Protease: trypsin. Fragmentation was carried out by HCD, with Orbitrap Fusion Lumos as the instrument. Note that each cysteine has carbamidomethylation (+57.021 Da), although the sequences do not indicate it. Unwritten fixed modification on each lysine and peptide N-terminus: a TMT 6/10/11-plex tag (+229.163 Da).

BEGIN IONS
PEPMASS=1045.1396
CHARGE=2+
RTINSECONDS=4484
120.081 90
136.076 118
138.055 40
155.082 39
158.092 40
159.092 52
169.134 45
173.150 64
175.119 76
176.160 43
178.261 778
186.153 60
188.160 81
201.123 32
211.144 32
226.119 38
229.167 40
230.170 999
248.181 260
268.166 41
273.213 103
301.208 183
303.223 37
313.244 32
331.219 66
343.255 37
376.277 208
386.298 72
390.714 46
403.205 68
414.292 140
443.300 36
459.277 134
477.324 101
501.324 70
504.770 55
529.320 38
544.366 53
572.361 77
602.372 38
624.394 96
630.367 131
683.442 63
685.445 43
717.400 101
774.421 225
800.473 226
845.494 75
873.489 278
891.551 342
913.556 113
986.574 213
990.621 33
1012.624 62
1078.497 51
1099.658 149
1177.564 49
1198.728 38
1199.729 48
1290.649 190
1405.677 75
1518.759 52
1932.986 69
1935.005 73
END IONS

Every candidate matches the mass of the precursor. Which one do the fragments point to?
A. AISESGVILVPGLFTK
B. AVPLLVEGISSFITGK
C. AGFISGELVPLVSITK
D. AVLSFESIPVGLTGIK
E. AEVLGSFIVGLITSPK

A = AISESGVILVPGLFTK. Match counts for b and y ions: 15 for A, 3 for B, 3 for C, 3 for D and 3 for E.

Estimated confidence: firm, 99%
Peak identities: Imm-F = 120.081, tag ion = 230.170, internal-PGL = 268.166, a1 = 273.213, b1 = 301.208, y1 = 376.277, a2 = 386.298, b2 = 414.292, y2 = 477.324, b3 = 501.324, a4 = 602.372, y3 = 624.394, b4 = 630.367, b5 = 717.400, b6 = 774.421, a7 = 845.494, b7 = 873.489, y6 = 891.551, b8 = 986.574, y7 = 990.621, b9 = 1099.658, b10 = 1198.728, b10+i = 1199.729